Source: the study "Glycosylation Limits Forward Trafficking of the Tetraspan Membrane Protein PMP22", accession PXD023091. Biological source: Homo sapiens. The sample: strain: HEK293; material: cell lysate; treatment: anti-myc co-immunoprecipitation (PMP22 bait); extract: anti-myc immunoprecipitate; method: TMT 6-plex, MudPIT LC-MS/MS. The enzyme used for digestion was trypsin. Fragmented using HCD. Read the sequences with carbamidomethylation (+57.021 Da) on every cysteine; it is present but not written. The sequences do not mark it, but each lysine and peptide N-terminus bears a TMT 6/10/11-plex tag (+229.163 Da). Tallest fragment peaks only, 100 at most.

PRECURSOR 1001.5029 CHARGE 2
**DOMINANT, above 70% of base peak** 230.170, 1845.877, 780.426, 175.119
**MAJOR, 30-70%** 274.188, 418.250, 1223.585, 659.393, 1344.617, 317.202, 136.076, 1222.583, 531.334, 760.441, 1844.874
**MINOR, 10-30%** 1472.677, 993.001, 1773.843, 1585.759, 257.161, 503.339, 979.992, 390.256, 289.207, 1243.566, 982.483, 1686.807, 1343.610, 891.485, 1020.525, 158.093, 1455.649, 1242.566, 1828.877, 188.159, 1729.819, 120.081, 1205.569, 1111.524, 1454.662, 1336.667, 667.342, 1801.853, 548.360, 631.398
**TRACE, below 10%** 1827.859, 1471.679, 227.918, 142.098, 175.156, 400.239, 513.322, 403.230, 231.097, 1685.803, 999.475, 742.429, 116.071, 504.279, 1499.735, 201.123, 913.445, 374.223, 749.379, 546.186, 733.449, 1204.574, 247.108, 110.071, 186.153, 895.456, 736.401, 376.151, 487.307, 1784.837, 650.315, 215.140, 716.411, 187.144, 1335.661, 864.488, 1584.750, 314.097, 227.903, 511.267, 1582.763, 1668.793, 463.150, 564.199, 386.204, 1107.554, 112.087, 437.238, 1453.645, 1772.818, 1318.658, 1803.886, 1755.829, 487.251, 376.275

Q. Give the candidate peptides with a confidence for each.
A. STLQTMESDIYTEVR
Reliability: 99%

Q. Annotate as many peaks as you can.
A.
m/z 230.170: tag ion
m/z 780.426: y6
m/z 175.119: y1
m/z 274.188: y2
m/z 418.250: b2
m/z 1223.585: b9 M+1
m/z 659.393: b4
m/z 317.202: b1
m/z 136.076: Imm-Y
m/z 1222.583: b9
m/z 531.334: b3
m/z 760.441: b5
m/z 257.161: y2-NH3
m/z 503.339: a3
m/z 390.256: a2
m/z 289.207: a1
m/z 1243.566: y10 M+1
m/z 982.483: y8
m/z 1343.610: y11
m/z 891.485: b6
m/z 1020.525: b7
m/z 158.093: y1-NH3
m/z 1242.566: y10
m/z 1111.524: y9
m/z 667.342: y5
m/z 631.398: a4
m/z 1471.679: y12
m/z 400.239: b2-H2O
m/z 513.322: b3-H2O
m/z 403.230: y3
m/z 231.097: int TE
m/z 1685.803: y14
m/z 742.429: b5-H2O
m/z 504.279: y4
m/z 1204.574: b9-H2O
m/z 895.456: y7
m/z 650.315: y5-NH3
m/z 215.140: int TL
m/z 187.144: int TL-CO
m/z 1335.661: b10
m/z 1584.750: y13
m/z 1582.763: b12-NH3
m/z 1668.793: y14-NH3
m/z 463.150: int MESD
m/z 386.204: y3-NH3
m/z 1107.554: b8
m/z 112.087: Imm-R-NH3
m/z 487.251: y4-NH3

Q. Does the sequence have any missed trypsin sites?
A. Zero missed sites.

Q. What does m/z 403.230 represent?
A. m/z 403.230 represents y3, namely the last 3 residues (EVR), charge 1+.

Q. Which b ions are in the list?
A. b1, b2, b3, b4, b5, b6, b7, b8, b9 and b10.

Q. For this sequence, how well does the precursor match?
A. Calculated m/z: 1001.5037; error: -0.8 ppm.